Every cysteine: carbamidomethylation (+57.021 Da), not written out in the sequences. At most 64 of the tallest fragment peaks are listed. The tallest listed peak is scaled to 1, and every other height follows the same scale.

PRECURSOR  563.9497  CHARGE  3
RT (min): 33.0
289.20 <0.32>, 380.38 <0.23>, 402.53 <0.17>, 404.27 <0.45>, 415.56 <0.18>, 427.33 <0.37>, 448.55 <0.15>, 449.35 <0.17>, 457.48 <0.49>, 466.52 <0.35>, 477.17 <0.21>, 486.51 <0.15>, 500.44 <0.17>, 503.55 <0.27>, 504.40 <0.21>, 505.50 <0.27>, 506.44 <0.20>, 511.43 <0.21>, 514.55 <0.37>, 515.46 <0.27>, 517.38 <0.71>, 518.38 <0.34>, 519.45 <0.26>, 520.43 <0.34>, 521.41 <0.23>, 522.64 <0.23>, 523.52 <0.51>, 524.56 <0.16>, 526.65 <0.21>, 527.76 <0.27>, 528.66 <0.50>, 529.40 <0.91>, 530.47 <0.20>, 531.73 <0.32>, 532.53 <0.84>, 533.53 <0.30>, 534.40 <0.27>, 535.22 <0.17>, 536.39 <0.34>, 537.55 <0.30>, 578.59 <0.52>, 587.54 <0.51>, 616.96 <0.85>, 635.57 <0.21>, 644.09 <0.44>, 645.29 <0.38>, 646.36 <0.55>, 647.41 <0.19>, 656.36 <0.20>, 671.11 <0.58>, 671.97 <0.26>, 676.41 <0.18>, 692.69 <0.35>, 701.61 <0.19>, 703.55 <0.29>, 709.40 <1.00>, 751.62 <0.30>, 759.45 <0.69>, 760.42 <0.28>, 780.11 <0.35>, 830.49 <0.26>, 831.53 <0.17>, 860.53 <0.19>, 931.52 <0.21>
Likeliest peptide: TREQMIATNQLDNR
Reliability: very strong
Calculated mass: 1688.8264 Da; Precursor error: +0.5 ppm; Matched intensity: 27%; Bond coverage: 6 of 13; Measured neutral mass: 1688.827 Da; Stretches of unproven order: T1-M5, I6-A7, T8-N9, N13-R14
Identified fragments: y4 517.38, y6 or b6 759.45, b5 646.36, b10^2+ 587.54, b9^2+ 523.52, y3 404.27, b11^2+ 644.09, y8^2+ or b8^2+ 466.52, y2 289.20, b7 830.49, b6^2+ or y6^2+ 380.38, y8 or b8 931.52, b12^2+ 701.61, b5 M+1 647.41, y7 860.53, b7 M+1 831.53

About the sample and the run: Derived from Saccharomyces cerevisiae. The sample: material: cells; treatment: DSSO crosslinking 2.5 mM; extract: GFP-Trap pull-down. Peptides were generated by digestion with trypsin. Setup: LTQ Orbitrap Velos, CID. Fragment m/z values are accurate only to about 0.5.